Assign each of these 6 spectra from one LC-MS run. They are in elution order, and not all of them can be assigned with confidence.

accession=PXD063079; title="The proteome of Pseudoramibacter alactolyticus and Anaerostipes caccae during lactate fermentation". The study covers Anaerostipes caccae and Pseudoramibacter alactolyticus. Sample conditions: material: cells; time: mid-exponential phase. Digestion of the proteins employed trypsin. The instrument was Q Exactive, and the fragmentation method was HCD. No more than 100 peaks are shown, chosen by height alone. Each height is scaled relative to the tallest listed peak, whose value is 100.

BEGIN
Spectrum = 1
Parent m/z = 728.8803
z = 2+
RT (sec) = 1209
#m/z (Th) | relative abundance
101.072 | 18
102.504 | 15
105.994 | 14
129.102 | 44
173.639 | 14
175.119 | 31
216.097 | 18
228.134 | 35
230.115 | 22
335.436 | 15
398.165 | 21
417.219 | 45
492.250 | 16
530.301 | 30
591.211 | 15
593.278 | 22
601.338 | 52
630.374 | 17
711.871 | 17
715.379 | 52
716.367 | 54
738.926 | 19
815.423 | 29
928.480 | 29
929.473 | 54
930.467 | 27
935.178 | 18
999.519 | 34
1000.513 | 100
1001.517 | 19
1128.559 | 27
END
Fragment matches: y1 175.119, y3 417.219, y4 530.301, y5 601.338, y6 716.367, y7 815.423, y8 929.473, y9 1000.513, y10 1128.559, b2 228.134, y9-NH3++ 492.250, internal NT 216.097, Q immonium 101.072, y9 13C 1001.517
Best candidate: INTQANVN[+0.9840]AINQR - 95%
Mass error: +2.1 ppm
Organism: Anaerostipes caccae

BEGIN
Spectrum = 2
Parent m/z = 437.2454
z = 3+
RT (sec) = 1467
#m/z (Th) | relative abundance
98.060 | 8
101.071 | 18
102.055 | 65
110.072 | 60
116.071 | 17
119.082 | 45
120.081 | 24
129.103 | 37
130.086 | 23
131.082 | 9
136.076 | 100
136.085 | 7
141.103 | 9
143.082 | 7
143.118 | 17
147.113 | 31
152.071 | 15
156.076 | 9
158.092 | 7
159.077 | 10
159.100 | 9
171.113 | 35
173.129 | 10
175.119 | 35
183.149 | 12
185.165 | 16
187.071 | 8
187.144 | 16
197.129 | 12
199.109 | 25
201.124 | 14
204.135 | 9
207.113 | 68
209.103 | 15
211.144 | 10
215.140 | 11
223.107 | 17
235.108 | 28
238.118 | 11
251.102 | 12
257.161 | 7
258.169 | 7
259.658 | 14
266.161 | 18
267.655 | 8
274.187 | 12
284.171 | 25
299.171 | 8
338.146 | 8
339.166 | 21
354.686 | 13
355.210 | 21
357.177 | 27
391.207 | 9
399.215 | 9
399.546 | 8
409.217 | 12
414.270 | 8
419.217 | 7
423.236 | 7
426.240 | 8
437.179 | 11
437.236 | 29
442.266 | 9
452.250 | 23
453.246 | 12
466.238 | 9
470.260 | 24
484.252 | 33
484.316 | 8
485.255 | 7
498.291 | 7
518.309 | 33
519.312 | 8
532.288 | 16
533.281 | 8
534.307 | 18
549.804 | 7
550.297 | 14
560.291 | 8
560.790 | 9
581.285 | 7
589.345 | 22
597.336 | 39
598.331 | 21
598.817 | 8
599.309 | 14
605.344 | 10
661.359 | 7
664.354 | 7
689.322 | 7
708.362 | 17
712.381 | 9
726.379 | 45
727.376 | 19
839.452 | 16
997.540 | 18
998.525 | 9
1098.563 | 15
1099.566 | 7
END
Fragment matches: y1 147.113, y2 284.171, y3 355.210, y4 484.252, y5 597.336, y5++ 299.171, y6 726.379, y7 839.452, y9 997.540, y11+++ 399.215, b2 211.144, b5 470.260, b7 712.381, y1-H2O 129.103, y1-NH3 130.086, y2-H2O 266.161, y4-H2O 466.238, y6-H2O 708.362, y6-H2O++ 354.686, b5-H2O 452.250, a2 183.149, a5 442.266, internal EAH 338.146, internal PTGT 357.177, E immonium 102.055, H immonium 110.072, y11+++ 13C 399.546, y4 13C 485.255, y6 13C 727.376
Best candidate: IPTGTIELEAHK as its M+1 isotope - 99%
Organism: Anaerostipes caccae

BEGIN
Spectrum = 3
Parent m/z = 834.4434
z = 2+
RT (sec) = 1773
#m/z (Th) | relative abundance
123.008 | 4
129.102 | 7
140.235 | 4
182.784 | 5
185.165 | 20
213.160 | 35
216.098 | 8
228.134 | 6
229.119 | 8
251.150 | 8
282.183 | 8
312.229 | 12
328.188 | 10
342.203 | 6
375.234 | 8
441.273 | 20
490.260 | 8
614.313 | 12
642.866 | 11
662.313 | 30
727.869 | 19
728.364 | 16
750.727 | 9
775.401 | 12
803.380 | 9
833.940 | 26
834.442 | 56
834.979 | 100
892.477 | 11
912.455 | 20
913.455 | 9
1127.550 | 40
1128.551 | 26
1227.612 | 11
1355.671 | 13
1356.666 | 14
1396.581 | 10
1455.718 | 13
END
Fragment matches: y3 375.234, y4 490.260, y6 662.313, y7 775.401, y8 912.455, y10 1127.550, y12 1355.671, y13++ 727.869, b2 213.160, b3 312.229, b4 441.273, a2 185.165, precursor++ 833.940, internal SQ 216.098, internal VE 229.119, internal HL 251.150, internal VVE 328.188, y13++ 13C 728.364, precursor++ 13C 834.442, y8 13C 913.455, y10 13C 1128.551, y12 13C 1356.666
Best candidate: LVVEVSQHLGDDTVR as its M+1 isotope - 99%
Organism: Anaerostipes caccae

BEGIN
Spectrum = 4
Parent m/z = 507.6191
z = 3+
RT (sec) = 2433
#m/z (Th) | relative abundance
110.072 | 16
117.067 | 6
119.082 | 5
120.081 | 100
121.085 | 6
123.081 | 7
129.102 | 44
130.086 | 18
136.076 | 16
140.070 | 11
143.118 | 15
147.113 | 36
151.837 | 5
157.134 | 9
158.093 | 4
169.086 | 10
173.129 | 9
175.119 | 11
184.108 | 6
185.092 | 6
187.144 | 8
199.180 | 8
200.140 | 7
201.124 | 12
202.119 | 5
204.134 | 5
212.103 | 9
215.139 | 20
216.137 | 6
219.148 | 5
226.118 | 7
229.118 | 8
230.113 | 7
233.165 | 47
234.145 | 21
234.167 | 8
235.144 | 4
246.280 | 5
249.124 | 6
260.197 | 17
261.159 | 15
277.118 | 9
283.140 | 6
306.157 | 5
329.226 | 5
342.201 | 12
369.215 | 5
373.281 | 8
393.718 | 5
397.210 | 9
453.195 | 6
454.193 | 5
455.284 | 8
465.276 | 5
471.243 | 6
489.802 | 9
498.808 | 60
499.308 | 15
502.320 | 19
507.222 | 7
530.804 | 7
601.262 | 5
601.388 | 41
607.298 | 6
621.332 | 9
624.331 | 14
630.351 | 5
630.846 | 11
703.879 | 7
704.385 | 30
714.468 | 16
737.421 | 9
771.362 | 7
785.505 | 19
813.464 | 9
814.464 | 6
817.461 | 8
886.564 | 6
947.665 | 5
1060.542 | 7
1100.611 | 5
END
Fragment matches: y1 147.113, y2 234.145, y6 704.385, y7 817.461, y11++ 630.351, y12++ 703.879, b2 261.159, b9 1060.542, y1-H2O 129.102, y1-NH3 130.086, y2-H2O 216.137, y11-H2O++ 621.332, a2 233.165, internal IDEL 471.243, F immonium 120.081, F immonium 13C 121.085, a2 13C 234.167
Best candidate: IFEANKIDELISK as its M+1 isotope - 99%
Organism: Anaerostipes caccae

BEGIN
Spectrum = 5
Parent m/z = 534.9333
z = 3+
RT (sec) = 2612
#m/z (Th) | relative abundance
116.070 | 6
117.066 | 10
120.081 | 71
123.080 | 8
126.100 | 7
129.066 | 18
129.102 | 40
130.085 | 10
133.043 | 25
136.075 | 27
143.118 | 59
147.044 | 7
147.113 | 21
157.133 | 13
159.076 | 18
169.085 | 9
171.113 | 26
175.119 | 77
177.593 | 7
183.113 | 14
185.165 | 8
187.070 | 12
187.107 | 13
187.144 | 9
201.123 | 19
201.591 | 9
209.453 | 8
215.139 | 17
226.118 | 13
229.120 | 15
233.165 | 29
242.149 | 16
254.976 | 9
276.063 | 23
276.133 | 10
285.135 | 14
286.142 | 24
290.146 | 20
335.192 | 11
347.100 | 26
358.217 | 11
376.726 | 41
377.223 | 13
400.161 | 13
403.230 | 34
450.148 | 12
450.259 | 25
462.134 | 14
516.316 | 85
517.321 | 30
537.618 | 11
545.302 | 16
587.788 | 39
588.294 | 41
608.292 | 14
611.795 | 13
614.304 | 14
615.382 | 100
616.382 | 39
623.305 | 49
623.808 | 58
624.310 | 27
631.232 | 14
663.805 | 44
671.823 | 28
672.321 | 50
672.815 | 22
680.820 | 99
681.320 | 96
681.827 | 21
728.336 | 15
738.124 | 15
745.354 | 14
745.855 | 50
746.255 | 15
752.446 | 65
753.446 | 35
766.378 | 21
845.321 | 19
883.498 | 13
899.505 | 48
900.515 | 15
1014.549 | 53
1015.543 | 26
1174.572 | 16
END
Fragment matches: y1 175.119, y2 290.146, y3 403.230, y4 516.316, y5 615.382, y6 752.446, y6++ 376.726, y7 899.505, y7++ 450.259, y8 1014.549, y9 1174.572, y9++ 587.788, y10++ 623.305, y11++ 680.820, b2 129.066, b3 242.149, y10-H2O++ 614.304, y11-H2O++ 671.823, internal GL-CO 143.118, internal DA-CO 159.076, internal GL 171.113, internal DA 187.070, internal LD-CO 201.123, internal LD 229.120, internal C[+57.0215]D 276.063, internal FH 285.135, internal GLD 286.142, internal DAC[+57.0215] 347.100, internal DFH 400.161, F immonium 120.081, C(cam) immonium 133.043, y4 13C 517.321, y9++ 13C 588.294, y5 13C 616.382, y10++ 13C 623.808, y10++ 13C2 624.310, y11-H2O++ 13C 672.321, y11++ 13C 681.320, y11++ 13C2 681.827, y6 13C 753.446, y7 13C 900.515
Best candidate: AGLDAC[+57.0215]DFHVILDR as its M+1 isotope - 99%
Organism: Anaerostipes caccae

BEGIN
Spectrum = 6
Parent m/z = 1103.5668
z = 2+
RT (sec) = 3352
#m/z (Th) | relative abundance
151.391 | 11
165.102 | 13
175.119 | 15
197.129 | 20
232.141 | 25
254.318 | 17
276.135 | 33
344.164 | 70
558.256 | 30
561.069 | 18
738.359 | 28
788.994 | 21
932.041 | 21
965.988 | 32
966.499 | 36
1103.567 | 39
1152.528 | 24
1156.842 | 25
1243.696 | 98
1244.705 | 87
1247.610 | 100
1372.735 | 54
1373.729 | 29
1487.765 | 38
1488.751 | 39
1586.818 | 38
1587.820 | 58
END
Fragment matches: y1 175.119, y11 1243.696, y12 1372.735, y13 1487.765, y14 1586.818, b2 276.135, internal PVM[+15.9949] 344.164, y11 13C 1244.705, y12 13C 1373.729, y14 13C 1587.820
Best candidate: FQPVM[+15.9949]VDEPTVEDTISILR as its M+1 isotope - 80% or FQP[+15.9949]VMVDEPTVEDTISILR as its M+1 isotope - 10%
Organism: Anaerostipes caccae